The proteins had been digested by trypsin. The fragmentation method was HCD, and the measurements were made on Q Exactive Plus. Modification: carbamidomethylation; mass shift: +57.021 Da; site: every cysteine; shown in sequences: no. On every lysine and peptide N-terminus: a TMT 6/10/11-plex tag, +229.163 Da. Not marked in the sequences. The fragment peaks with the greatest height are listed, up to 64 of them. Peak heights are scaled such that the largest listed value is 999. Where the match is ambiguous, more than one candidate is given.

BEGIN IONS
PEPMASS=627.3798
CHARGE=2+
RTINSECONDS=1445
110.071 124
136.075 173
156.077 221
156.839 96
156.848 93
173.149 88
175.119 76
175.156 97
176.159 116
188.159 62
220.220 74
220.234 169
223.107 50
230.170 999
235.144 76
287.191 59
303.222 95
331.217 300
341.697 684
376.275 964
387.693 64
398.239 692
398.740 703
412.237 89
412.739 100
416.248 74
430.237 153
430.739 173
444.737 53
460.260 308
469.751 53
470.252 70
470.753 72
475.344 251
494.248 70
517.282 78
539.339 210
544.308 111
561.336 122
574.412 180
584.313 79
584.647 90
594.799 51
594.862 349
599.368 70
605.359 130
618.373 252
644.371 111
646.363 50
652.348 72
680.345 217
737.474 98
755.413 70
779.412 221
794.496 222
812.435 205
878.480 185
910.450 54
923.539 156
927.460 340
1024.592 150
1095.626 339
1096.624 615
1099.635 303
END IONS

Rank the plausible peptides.
TEGYVVK (99%)

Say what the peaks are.
136.075 -> immonium Y; 230.170 -> whole tag; 303.222 -> a1; 331.217 -> b1; 376.275 -> y1; 460.260 -> b2; 475.344 -> y2; 517.282 -> b3; 574.412 -> y3; 618.373 -> precursor-H2O²⁺; 652.348 -> a4; 680.345 -> b4; 737.474 -> y4; 779.412 -> b5; 794.496 -> y5; 878.480 -> b6; 923.539 -> y6

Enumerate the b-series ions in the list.
b1, b2, b3, b4, b5 and b6.

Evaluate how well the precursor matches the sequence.
The m/z calculates to 627.3789, so the error is +1.4 ppm.

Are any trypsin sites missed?
No missed cleavages.

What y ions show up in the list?
y1, y2, y3, y4, y5 and y6.